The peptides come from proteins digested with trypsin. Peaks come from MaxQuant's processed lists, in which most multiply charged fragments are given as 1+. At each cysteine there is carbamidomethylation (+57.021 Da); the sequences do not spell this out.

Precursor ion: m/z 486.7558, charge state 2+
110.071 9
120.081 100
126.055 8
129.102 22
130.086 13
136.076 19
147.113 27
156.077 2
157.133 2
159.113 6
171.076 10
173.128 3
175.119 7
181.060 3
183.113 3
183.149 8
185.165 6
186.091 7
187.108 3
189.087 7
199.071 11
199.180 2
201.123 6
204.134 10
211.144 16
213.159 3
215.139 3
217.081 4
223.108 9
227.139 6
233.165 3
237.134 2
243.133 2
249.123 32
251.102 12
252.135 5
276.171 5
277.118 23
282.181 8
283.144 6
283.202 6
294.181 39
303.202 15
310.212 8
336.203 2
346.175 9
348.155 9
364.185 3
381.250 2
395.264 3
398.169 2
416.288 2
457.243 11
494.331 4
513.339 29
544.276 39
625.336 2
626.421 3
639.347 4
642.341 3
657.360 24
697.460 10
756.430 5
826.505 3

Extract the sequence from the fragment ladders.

The precursor sits at m/z 486.7558 with charge 2+, so the neutral mass is 971.497 Da.

The y-ion series, read from the C-terminus, with a start of 19.018 (water plus a proton):
y1 147.113: +128.095 = K
y2 294.181: +147.068 = F
y3 457.243: +163.062 = Y
y4 544.276: +87.033 = S
y5 657.360: +113.084 = L/I
y6 756.430: +99.070 = V
Remaining mass between the last y ion and MH+: 216.07 = a mass that would fit D + T, or E + S

These singly charged ions give only part of the sequence: [gap 216.07]VLSYFK. Any L could be I.

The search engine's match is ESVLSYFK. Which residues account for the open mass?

216.07 Da is ES, whose residues add up to 216.075.
Peptide mass: 971.496 Da (calculated).

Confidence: 99%
Identified fragments: 120.08 (F immonium); 129.10 (y1-H2O); 130.09 (y1-NH3); 136.08 (Y immonium); 147.11 (y1); 159.11 (internal-SV-CO); 173.13 (internal-LS-CO); 183.11 (internal-LS-H2O); 185.17 (internal-VL-CO); 187.11 (internal-SV); 189.09 (a2); 199.07 (b2-H2O); 201.12 (internal-LS); 213.16 (internal-VL); 217.08 (b2); 223.11 (internal-SY-CO); 251.10 (internal-SY); 276.17 (y2-H2O); 294.18 (y2); 346.18 (internal-LSY-H2O); 364.19 (internal-LSY); 398.17 (internal-SYF); 457.24 (y3); 544.28 (y4); 639.35 (y5-H2O); 657.36 (y5); 756.43 (y6)